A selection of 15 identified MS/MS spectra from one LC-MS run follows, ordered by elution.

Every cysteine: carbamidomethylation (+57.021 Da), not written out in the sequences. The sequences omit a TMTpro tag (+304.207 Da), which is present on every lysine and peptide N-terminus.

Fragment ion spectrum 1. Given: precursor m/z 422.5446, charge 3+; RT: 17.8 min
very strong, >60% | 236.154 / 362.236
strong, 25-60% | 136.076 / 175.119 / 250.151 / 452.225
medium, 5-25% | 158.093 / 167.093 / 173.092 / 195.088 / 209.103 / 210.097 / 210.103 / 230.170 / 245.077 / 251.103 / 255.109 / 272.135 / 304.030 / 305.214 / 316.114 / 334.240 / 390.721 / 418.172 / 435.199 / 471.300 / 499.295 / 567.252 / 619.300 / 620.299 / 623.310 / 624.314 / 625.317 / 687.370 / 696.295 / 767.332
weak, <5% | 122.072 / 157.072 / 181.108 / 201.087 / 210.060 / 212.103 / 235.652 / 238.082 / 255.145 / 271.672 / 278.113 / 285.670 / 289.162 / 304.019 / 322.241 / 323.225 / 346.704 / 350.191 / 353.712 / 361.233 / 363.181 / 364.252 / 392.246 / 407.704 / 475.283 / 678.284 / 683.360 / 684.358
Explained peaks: 175.119 [y1 +R] | 289.162 [y2 +N] | 452.225 [y3 +Y] | 567.252 [y4 +D] | 696.295 [y5 +E] | 767.332 [y6 +A] | 362.236 [b1 +G] | 499.295 [b2 +H] | 250.151 [b2++] | 285.670 [b3++ +A] | 350.191 [b4++ +E] | 407.704 [b5++ +D] | 158.093 [y1-NH3] | 272.135 [y2-NH3] | 435.199 [y3-NH3] | 678.284 [y5-H2O] | 334.240 [a1] | 471.300 [a2] | 173.092 [internal AE-CO] | 181.108 [internal HA-CO] | 201.087 [internal AE] | 209.103 [internal HA] | 245.077 [internal ED] | 278.113 [internal YN] | 316.114 [internal AED] | 136.076 [imm Y] | 305.214 [whole tag]
Top candidate: GHAEDYNR (99%)
Calculated monoisotopic mass: 1264.6121 Da
Organism: Rattus norvegicus

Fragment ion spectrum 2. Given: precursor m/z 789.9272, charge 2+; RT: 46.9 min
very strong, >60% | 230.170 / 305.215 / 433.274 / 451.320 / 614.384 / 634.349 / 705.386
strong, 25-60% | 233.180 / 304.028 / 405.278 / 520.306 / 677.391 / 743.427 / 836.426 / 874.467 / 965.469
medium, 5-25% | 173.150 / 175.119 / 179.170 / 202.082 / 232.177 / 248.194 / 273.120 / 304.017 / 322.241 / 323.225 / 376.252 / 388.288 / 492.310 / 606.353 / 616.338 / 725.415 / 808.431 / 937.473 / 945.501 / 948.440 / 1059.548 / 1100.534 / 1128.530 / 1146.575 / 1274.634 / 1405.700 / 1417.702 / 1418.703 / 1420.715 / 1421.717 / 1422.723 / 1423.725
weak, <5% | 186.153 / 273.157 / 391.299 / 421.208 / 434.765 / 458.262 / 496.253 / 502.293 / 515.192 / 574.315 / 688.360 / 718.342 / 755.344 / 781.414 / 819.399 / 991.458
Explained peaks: 451.320 [y1 +K] | 614.384 [y2 +Y] | 743.427 [y3 +E] | 874.467 [y4 +M] | 945.501 [y5 +A] | 1059.548 [y6 +N] | 1146.575 [y7 +S] | 433.274 [b1 +Q] | 520.306 [b2 +S] | 634.349 [b3 +N] | 705.386 [b4 +A] | 836.426 [b5 +M] | 965.469 [b6 +E] | 1128.530 [b7 +Y] | 725.415 [y3-H2O] | 502.293 [b2-H2O] | 616.338 [b3-H2O] | 688.360 [b4-NH3] | 819.399 [b5-NH3] | 948.440 [b6-NH3] | 405.278 [a1] | 492.310 [a2] | 606.353 [a3] | 677.391 [a4] | 808.431 [a5] | 937.473 [a6] | 1100.534 [a7] | 781.414 [precursor-NH3++] | 202.082 [internal SN] | 273.120 [internal SNA] | 305.215 [whole tag]
Top candidate: QSNAMEYK (99%)
Calculated monoisotopic mass: 1577.8369 Da
Organism: Rattus norvegicus

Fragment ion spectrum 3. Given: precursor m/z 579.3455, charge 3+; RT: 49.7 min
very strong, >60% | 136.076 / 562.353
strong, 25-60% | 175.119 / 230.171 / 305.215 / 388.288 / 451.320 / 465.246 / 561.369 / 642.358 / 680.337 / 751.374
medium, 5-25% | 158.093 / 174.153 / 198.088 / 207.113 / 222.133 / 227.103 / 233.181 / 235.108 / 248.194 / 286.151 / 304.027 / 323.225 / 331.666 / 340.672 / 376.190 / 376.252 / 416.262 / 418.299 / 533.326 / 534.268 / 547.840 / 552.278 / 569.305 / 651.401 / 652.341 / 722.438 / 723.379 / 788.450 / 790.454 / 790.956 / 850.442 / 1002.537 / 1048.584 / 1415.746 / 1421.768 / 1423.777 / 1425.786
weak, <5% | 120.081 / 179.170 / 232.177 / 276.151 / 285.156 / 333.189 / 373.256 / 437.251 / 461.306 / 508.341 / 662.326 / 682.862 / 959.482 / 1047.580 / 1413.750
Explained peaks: 175.119 [y1 +R] | 416.262 [y3 +IQ] | 642.358 [y5 +PE] | 418.299 [b1 +L] | 533.326 [b2 +D] | 547.840 [b4++ +KE] | 158.093 [y1-NH3] | 286.151 [y2-NH3] | 305.215 [whole tag]
Top candidate: LDKEPEIQR (90%)
Calculated monoisotopic mass: 1735.0125 Da
Organism: Rattus norvegicus

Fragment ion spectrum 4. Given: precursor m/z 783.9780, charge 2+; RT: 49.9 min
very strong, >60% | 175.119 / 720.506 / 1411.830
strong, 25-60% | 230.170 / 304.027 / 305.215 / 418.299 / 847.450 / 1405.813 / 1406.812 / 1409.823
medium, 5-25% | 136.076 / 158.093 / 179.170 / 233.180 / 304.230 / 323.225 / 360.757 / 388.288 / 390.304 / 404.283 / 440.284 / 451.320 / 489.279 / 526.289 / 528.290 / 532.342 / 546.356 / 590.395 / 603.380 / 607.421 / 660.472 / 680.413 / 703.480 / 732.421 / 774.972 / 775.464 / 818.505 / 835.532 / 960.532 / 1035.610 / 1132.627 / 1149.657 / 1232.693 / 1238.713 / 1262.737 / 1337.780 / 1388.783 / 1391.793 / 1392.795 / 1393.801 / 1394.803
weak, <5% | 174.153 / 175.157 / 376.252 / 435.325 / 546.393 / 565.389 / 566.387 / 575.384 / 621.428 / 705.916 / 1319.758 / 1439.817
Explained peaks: 175.119 [y1 +R] | 607.421 [y2 +K] | 720.506 [y3 +I] | 835.532 [y4 +D] | 1035.610 [y6 +AE] | 1149.657 [y7 +N] | 418.299 [b1 +L] | 532.342 [b2 +N] | 603.380 [b3 +A] | 732.421 [b4 +E] | 847.450 [b5 +D] | 960.532 [b6 +I] | 158.093 [y1-NH3] | 590.395 [y2-NH3] | 703.480 [y3-NH3] | 818.505 [y4-NH3] | 1132.627 [y7-NH3] | 390.304 [a1] | 575.384 [a3] | 774.972 [precursor-H2O++] | 775.464 [precursor-NH3++] | 305.215 [whole tag]
Top candidate: LNAEDIKR (99%)
Calculated monoisotopic mass: 1565.9386 Da
Organism: Rattus norvegicus

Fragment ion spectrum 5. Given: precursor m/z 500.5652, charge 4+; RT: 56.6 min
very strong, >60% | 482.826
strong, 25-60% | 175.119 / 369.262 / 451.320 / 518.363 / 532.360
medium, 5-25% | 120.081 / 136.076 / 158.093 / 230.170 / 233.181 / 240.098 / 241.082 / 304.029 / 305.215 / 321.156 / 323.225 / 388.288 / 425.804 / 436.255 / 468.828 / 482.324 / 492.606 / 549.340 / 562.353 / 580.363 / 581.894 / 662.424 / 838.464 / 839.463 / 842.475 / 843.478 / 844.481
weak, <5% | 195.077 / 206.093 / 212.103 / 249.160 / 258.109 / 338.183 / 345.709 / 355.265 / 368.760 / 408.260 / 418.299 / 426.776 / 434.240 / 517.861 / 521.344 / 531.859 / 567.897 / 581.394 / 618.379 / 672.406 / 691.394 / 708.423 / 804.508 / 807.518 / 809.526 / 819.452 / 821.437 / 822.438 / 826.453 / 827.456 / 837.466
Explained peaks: 451.320 [y1 +K] | 580.363 [y2 +E] | 708.423 [y3 +Q] | 837.466 [y4 +E] | 369.262 [b1++ +K] | 425.804 [b2++ +L] | 482.826 [b3++ +N] | 532.360 [b4++ +V] | 581.894 [b5++ +V] | 562.353 [y2-H2O] | 691.394 [y3-NH3] | 345.709 [y3-H2O++] | 819.452 [y4-H2O] | 305.215 [whole tag]
Top candidate: KLNVVEQEK (99%)
Calculated monoisotopic mass: 1998.2295 Da

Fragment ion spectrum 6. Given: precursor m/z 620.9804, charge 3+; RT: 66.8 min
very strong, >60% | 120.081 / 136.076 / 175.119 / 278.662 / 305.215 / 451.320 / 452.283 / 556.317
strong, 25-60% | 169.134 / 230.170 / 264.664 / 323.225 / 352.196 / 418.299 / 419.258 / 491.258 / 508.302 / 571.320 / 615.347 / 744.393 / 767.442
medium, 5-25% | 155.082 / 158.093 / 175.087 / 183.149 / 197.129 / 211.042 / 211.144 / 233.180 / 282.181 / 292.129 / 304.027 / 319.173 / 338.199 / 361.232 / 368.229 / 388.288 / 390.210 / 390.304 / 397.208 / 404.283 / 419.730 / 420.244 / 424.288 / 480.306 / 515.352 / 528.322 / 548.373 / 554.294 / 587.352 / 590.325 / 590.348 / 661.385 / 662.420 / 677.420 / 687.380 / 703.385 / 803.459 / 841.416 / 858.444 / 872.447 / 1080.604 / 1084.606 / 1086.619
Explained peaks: 175.119 [y1 +R] | 319.173 [y3 +GS] | 390.210 [y4 +A] | 491.258 [y5 +T] | 590.325 [y6 +V] | 687.380 [y7 +P] | 858.444 [y9 +NG] | 452.283 [b1 +F] | 615.347 [b2 +Y] | 744.393 [b3 +E] | 872.447 [b4 +Q] | 158.093 [y1-NH3] | 841.416 [y9-NH3] | 424.288 [a1] | 587.352 [a2] | 120.081 [imm F] | 136.076 [imm Y] | 305.215 [whole tag]
Top candidate: FYEQMNGPVTAGSR (99%)
Calculated monoisotopic mass: 1859.9161 Da

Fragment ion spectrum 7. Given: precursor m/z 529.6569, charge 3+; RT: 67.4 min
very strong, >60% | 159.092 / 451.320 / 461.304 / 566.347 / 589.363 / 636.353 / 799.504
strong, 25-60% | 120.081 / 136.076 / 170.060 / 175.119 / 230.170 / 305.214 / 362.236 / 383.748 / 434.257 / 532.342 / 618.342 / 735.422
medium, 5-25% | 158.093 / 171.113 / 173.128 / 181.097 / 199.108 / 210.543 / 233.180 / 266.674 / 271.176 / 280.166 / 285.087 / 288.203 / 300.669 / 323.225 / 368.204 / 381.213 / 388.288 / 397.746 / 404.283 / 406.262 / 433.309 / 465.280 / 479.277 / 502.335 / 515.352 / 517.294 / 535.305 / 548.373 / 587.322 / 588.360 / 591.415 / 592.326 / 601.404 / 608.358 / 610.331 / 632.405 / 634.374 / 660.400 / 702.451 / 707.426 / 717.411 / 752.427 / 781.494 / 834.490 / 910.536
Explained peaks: 175.119 [y1 +R] | 288.203 [y2 +L] | 502.335 [y4 +TL] | 601.404 [y5 +V] | 702.451 [y6 +T] | 799.504 [y7 +P] | 362.236 [b1 +G] | 461.304 [b2 +V] | 532.342 [b3 +A] | 589.363 [b4 +G] | 660.400 [b5 +A] | 158.093 [y1-NH3] | 271.176 [y2-NH3] | 781.494 [y7-H2O] | 910.536 [y8-NH3] | 433.309 [a2] | 632.405 [a5] | 305.214 [whole tag]
Top candidate: GVAGAQPTVTLLR (99%)
Calculated monoisotopic mass: 1585.9476 Da
Organism: Rattus norvegicus

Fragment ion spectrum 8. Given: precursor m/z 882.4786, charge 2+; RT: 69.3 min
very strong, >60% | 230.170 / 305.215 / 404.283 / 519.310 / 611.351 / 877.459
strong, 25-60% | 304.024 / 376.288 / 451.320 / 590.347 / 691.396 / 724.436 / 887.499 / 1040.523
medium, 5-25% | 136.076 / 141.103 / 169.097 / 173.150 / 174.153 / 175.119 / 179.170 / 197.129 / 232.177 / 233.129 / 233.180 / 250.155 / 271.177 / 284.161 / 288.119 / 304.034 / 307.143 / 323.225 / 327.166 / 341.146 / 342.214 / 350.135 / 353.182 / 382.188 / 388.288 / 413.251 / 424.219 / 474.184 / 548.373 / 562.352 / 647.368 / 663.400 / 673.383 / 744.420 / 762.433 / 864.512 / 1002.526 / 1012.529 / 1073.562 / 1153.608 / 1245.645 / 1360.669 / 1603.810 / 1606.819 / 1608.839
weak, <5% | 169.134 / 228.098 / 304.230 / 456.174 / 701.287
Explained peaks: 451.320 [y1 +K] | 611.351 [y2 +C] | 724.436 [y3 +I] | 887.499 [y4 +Y] | 1002.526 [y5 +D] | 1073.562 [y6 +A] | 1245.645 [y8 +AT] | 1360.669 [y9 +D] | 404.283 [b1 +V] | 519.310 [b2 +D] | 590.347 [b3 +A] | 691.396 [b4 +T] | 762.433 [b5 +A] | 877.459 [b6 +D] | 1040.523 [b7 +Y] | 1153.608 [b8 +I] | 673.383 [b4-H2O] | 744.420 [b5-H2O] | 376.288 [a1] | 562.352 [a3] | 663.400 [a4] | 1012.529 [a7] | 288.119 [internal DAT] | 350.135 [internal ADY] | 136.076 [imm Y] | 305.215 [whole tag]
Top candidate: VDATADYICK (99%)
Calculated monoisotopic mass: 1762.9421 Da
Organism: Rattus norvegicus

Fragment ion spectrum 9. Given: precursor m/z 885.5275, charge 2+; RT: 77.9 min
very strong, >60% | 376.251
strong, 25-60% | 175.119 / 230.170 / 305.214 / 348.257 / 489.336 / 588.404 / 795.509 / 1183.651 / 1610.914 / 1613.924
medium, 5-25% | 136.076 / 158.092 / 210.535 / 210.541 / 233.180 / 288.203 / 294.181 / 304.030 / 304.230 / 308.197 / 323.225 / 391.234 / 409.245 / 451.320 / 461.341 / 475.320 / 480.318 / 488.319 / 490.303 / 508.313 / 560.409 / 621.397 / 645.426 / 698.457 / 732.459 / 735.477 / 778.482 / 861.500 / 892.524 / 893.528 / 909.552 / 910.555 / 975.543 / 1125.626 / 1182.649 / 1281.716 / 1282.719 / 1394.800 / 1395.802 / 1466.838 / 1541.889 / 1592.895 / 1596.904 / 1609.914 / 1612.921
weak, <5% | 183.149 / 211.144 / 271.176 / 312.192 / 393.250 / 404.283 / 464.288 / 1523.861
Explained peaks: 175.119 [y1 +R] | 288.203 [y2 +I] | 488.319 [y4 +TV] | 698.457 [y6 +PL] | 795.509 [y7 +P] | 909.552 [y8 +N] | 1125.626 [y10 +SE] | 1182.649 [y11 +G] | 1281.716 [y12 +V] | 1394.800 [y13 +L] | 376.251 [b1 +A] | 489.336 [b2 +L] | 588.404 [b3 +V] | 645.426 [b4 +G] | 732.459 [b5 +S] | 861.500 [b6 +E] | 975.543 [b7 +N] | 158.092 [y1-NH3] | 271.176 [y2-NH3] | 778.482 [y7-NH3] | 892.524 [y8-NH3] | 348.257 [a1] | 461.341 [a2] | 560.409 [a3] | 183.149 [internal PL-CO] | 211.144 [internal PL] | 294.181 [internal PLT-H2O] | 308.197 [internal PPL] | 312.192 [internal PLT] | 409.245 [internal PPLT] | 508.313 [internal PPLTV] | 621.397 [internal PPLTVI] | 305.214 [whole tag] | 893.528 [y8-NH3 iso1] | 910.555 [y8 iso1] | 1183.651 [y11 iso1]
Top candidate: ALVGSENPPLTVIR (99%)
Calculated monoisotopic mass: 1769.0372 Da
Organism: Rattus norvegicus

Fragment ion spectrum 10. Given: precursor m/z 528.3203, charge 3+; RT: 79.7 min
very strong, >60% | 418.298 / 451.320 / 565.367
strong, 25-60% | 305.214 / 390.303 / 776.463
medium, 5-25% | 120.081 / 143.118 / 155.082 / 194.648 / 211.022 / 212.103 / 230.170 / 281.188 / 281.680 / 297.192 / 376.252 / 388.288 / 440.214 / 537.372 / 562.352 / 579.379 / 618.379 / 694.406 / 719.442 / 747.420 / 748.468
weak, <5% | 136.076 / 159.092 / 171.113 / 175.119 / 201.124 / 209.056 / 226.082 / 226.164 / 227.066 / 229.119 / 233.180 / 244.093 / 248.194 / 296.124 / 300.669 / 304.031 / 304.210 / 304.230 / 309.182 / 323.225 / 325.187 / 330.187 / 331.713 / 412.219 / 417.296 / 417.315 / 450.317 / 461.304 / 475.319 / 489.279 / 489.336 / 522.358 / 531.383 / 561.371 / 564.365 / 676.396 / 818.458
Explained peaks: 451.320 [y1 +K] | 226.164 [y1++] | 579.379 [y2 +Q] | 694.406 [y3 +D] | 418.298 [b1 +L] | 565.367 [b2 +F] | 719.442 [b4 +PG] | 776.463 [b5 +G] | 561.371 [y2-H2O] | 562.352 [y2-NH3] | 281.680 [y2-NH3++] | 676.396 [y3-H2O] | 390.303 [a1] | 537.372 [a2] | 748.468 [a5] | 143.118 [internal GL-CO] | 155.082 [internal PG] | 171.113 [internal GL] | 201.124 [internal LD-CO] | 212.103 [internal PGG] | 229.119 [internal LD] | 244.093 [internal DQ] | 325.187 [internal PGGL] | 440.214 [internal PGGLD] | 120.081 [imm F] | 305.214 [whole tag]
Top candidate: LFPGGLDQK (99%)
Calculated monoisotopic mass: 1581.9376 Da
Organism: Rattus norvegicus

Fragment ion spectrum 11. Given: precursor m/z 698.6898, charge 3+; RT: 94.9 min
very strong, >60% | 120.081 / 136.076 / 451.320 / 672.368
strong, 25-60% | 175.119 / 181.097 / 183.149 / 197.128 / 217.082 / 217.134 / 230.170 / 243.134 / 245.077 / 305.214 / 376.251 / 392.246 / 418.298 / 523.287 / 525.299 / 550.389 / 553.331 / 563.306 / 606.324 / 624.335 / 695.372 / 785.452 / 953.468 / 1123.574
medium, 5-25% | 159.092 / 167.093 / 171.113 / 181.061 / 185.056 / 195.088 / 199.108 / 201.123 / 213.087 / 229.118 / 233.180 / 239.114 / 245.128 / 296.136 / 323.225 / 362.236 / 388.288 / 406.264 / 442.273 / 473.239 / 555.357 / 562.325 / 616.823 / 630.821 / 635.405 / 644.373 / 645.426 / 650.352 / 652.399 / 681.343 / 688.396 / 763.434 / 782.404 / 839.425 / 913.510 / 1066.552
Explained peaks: 392.246 [b1 +S] | 523.287 [b2 +M] | 624.335 [b3 +T] | 695.372 [b4 +A] | 782.404 [b5 +S] | 839.425 [b6 +G] | 953.468 [b7 +N] | 1066.552 [b8 +L] | 1123.574 [b9 +G] | 630.821 [b10++ +H] | 681.343 [b11++ +T] | 243.134 [y2-H2O] | 606.324 [b3-H2O] | 296.136 [internal GHT] | 473.239 [internal PFLD] | 120.081 [imm F] | 305.214 [whole tag]
Top candidate: SMTASGNLGHTPFLDEL (99%)
Calculated monoisotopic mass: 2093.0424 Da
Organism: Rattus norvegicus

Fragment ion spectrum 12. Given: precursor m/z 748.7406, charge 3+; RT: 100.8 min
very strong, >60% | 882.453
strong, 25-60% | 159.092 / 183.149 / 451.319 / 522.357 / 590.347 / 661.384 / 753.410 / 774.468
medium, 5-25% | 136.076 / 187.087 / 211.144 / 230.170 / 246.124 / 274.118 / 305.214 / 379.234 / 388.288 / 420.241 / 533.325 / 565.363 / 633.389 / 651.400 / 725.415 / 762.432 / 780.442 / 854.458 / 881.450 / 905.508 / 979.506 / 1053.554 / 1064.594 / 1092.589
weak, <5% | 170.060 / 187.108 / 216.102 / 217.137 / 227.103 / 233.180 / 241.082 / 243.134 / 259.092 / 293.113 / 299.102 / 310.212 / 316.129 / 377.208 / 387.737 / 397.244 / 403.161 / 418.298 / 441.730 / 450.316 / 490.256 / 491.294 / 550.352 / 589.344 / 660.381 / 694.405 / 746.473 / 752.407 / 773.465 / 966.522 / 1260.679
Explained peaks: 451.319 [y1 +K] | 522.357 [y2 +A] | 651.400 [y3 +E] | 780.442 [y4 +E] | 966.522 [y5 +W] | 1053.554 [y6 +S] | 420.241 [b1 +D] | 533.325 [b2 +L] | 590.347 [b3 +G] | 753.410 [b4 +Y] | 882.453 [b5 +E] | 979.506 [b6 +P] | 1092.589 [b7 +L] | 633.389 [y3-H2O] | 762.432 [y4-H2O] | 1260.679 [b9-H2O] | 725.415 [a4] | 854.458 [a5] | 1064.594 [a7] | 183.149 [internal PL-CO] | 187.108 [internal VS] | 211.144 [internal PL] | 227.103 [internal EP] | 241.082 [internal EE-H2O] | 246.124 [internal SW-CO] | 259.092 [internal EE] | 274.118 [internal SW] | 293.113 [internal YE] | 310.212 [internal PLV] | 316.129 [internal WE] | 397.244 [internal PLVS] | 403.161 [internal SWE] | 136.076 [imm Y] | 159.092 [imm W] | 305.214 [whole tag]
Top candidate: DLGYEPLVSWEEAK (99%)
Calculated monoisotopic mass: 2243.1971 Da
Apparently also in the isolation window: IDQLMIEMDGTENK (3+, m/z 749.06): 565.363 [y2] | 661.384 [b3] | 694.405 [y3] | 774.468 [b4] | 905.508 [b5]

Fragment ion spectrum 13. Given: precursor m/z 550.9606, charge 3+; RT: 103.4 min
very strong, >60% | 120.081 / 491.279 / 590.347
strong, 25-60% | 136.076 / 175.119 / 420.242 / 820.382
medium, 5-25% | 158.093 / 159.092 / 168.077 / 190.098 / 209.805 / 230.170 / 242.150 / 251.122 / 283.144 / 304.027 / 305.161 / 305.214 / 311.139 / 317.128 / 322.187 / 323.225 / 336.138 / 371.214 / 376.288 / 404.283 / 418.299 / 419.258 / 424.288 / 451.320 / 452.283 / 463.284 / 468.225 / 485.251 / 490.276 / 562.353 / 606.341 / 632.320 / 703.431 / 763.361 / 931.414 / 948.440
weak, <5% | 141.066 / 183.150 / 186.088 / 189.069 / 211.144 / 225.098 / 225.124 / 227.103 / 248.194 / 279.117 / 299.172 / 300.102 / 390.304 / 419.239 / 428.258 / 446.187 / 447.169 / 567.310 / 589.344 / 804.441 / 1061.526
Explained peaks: 175.119 [y1 +R] | 322.187 [y2 +F] | 485.251 [y3 +Y] | 632.320 [y4 +F] | 763.361 [y5 +M] | 820.382 [y6 +G] | 948.440 [y7 +Q] | 1061.526 [y8 +L] | 420.242 [b1 +D] | 491.279 [b2 +A] | 590.347 [b3 +V] | 703.431 [b4 +L] | 158.093 [y1-NH3] | 305.161 [y2-NH3] | 468.225 [y3-NH3] | 931.414 [y7-NH3] | 463.284 [a2] | 562.353 [a3] | 186.088 [internal QG] | 189.069 [internal GM] | 242.150 [internal LQ] | 251.122 [internal MF-CO] | 279.117 [internal MF] | 283.144 [internal FY-CO] | 299.172 [internal LQG] | 311.139 [internal FY] | 317.128 [internal QGM] | 336.138 [internal GMF] | 120.081 [imm F] | 136.076 [imm Y] | 305.214 [whole tag]
Top candidate: DAVLQGMFYFR (99%)
Calculated monoisotopic mass: 1649.8560 Da
Organism: Rattus norvegicus

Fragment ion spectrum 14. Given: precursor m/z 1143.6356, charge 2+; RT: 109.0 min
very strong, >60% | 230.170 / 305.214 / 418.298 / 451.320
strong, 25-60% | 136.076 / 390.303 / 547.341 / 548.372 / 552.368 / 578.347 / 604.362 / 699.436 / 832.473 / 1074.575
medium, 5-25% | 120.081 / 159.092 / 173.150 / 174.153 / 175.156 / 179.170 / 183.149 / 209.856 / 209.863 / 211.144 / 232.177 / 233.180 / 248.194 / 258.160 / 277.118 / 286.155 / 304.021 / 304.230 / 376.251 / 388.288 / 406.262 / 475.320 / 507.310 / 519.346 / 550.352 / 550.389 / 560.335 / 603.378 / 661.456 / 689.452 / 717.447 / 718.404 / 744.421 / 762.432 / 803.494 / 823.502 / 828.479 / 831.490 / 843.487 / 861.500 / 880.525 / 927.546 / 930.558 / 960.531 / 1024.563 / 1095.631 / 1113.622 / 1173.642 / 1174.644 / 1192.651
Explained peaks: 451.320 [y1 +K] | 552.368 [y2 +T] | 699.436 [y3 +F] | 828.479 [y4 +E] | 927.546 [y5 +V] | 1113.622 [y6 +W] | 418.298 [b1 +I] | 547.341 [b2 +E] | 604.362 [b3 +G] | 717.447 [b4 +L] | 832.473 [b5 +D] | 960.531 [b6 +Q] | 1074.575 [b7 +N] | 1173.642 [b8 +V] | 390.303 [a1] | 519.346 [a2] | 689.452 [a4] | 258.160 [internal VW-CO] | 277.118 [internal EF] | 286.155 [internal VW] | 120.081 [imm F] | 159.092 [imm W] | 305.214 [whole tag] | 1174.644 [b8 iso1]
Top candidate: IEGLDQNVWVEFTK (99%)
Calculated monoisotopic mass: 2285.2553 Da

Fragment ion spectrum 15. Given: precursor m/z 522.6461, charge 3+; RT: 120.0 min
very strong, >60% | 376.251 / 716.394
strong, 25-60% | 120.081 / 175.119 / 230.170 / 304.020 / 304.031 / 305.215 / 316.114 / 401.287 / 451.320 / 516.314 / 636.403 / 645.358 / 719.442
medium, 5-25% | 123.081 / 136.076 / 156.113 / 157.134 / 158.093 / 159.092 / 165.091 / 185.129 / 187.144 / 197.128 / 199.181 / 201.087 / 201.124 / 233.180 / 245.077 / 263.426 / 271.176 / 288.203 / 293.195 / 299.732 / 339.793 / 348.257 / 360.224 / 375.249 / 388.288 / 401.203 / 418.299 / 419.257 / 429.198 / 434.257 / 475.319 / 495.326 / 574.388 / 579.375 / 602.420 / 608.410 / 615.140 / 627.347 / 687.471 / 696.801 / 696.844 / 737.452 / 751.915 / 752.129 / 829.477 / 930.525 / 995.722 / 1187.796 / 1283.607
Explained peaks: 175.119 [y1 +R] | 288.203 [y2 +L] | 401.287 [y3 +I] | 516.314 [y4 +D] | 645.358 [y5 +E] | 716.394 [y6 +A] | 829.477 [y7 +L] | 930.525 [y8 +T] | 376.251 [b1 +A] | 636.403 [b3 +FL] | 737.452 [b4 +T] | 158.093 [y1-NH3] | 271.176 [y2-NH3] | 627.347 [y5-H2O] | 719.442 [b4-H2O] | 348.257 [a1] | 495.326 [a2] | 608.410 [a3] | 157.134 [internal LA-CO] | 185.129 [internal LA] | 201.087 [internal AE] | 245.077 [internal ED] | 316.114 [internal AED] | 429.198 [internal LAED] | 120.081 [imm F] | 305.215 [whole tag]
Top candidate: AFLTLAEDILR (99%)
Calculated monoisotopic mass: 1564.9149 Da

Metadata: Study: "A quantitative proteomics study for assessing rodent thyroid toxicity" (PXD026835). The origin of the sample is Rattus norvegicus. Tissue lysed in RIPA buffer with inhibitors; SP3 digestion with trypsin; TMTpro 16-plex labelling; two fractions; nano-LC (UltiMate 3000, NanoMate ESI) on Q Exactive HF, top-15 data-dependent acquisition. Recorded for this sample: strain: Wistar (RjHan:WI), male; material: liver; fraction: 1. The digest was prepared with trypsin. Instrument = Q Exactive HF; fragmentation = HCD.